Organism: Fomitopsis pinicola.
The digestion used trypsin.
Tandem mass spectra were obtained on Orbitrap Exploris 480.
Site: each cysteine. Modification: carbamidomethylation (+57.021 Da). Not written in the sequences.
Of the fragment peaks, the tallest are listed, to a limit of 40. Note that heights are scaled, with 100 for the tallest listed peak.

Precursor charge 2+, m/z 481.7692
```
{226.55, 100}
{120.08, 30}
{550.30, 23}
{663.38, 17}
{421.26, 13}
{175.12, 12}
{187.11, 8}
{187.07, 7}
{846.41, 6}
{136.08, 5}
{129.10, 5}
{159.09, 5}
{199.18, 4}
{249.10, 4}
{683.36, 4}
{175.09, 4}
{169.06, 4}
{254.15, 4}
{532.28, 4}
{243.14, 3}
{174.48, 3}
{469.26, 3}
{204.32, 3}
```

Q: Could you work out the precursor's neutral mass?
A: 961.524 Da, i.e. (m/z − 1.00728) × 2.

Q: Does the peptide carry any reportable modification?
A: No, none to report.

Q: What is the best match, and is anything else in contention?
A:
1. EGLLEFVR	confident, 99%

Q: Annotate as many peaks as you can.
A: 175.12 = y1; 421.26 = y3; 550.30 = y4; 663.38 = y5; 187.07 = b2; 169.06 = b2-H2O; 243.14 = internal LE; 120.08 = immonium F